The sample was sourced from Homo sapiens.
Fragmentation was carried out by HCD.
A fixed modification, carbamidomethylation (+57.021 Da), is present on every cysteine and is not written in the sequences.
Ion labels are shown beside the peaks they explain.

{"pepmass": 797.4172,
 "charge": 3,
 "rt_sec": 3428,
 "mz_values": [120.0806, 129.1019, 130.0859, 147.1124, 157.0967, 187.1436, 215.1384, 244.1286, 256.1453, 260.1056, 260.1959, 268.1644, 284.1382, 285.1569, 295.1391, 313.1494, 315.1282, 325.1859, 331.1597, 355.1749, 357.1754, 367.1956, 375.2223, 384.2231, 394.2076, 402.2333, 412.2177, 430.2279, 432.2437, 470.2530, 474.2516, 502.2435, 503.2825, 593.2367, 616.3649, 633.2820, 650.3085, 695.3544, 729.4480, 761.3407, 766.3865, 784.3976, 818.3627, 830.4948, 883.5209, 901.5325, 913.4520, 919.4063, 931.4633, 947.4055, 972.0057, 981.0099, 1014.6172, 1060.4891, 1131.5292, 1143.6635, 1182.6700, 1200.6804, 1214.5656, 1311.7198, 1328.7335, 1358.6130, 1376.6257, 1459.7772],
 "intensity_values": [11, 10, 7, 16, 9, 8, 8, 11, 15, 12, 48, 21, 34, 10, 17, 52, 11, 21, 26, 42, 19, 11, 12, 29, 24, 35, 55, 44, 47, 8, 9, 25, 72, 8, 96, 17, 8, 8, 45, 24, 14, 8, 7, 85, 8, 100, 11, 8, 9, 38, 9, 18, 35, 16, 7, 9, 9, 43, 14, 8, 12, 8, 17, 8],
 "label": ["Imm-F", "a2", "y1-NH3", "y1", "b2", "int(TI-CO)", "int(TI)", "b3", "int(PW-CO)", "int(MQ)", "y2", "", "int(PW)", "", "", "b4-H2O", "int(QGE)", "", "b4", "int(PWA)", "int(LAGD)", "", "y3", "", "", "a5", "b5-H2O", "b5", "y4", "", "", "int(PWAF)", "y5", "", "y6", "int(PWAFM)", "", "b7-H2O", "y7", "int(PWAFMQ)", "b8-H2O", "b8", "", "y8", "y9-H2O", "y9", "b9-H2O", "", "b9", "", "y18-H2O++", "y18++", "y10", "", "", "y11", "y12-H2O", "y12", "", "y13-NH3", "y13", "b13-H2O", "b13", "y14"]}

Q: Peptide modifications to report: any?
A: None.

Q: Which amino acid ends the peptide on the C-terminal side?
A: The residue is lysine (K).

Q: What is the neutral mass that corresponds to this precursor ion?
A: 2389.230 Da, calculated as (m/z − 1.00728) × 3.

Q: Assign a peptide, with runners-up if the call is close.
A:
- VGSSVPWAFMQGEIATILAGDIK (99%)